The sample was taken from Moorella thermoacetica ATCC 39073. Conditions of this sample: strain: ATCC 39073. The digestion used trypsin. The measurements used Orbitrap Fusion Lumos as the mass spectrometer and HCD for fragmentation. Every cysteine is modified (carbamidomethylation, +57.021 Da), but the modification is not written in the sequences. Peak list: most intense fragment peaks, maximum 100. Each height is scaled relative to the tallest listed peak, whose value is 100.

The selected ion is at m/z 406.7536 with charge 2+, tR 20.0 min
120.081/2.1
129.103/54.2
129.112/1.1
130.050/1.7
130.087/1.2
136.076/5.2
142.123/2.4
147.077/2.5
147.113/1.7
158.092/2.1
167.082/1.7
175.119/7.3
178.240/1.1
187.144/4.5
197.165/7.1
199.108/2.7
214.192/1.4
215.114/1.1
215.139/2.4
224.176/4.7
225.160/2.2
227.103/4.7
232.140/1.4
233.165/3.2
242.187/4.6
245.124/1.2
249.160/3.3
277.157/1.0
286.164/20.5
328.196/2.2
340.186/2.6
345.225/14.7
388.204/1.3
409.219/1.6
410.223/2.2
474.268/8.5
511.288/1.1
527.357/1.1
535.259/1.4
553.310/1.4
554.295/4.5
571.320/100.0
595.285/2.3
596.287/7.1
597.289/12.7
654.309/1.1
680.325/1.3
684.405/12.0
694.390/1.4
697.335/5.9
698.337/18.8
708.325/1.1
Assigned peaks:
* 158.09 = y1-17
* 175.12 = y1
* 199.11 = internal PE-28
* 214.19 = a2
* 215.11 = y2-17
* 224.18 = b2-18
* 225.16 = b2-17
* 227.10 = internal PE
* 232.14 = y2
* 242.19 = b2
* 277.16 = y5-18(2+)
* 286.16 = y5(2+)
* 328.20 = y3-17
* 340.19 = internal LPE
* 345.23 = y3
* 474.27 = y4
* 553.31 = y5-18
* 554.30 = y5-17
* 571.32 = y5
* 684.41 = y6
Candidate sequences:
  KLPELGR: 99%
Modified residues: none; Chemical formula: C36H65N11O10; Calculated mass: 811.4916 Da; Share of listed intensity explained: 56%; Backbone bonds with an ion: 6 of 6; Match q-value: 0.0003; Residues the ladder does not order: none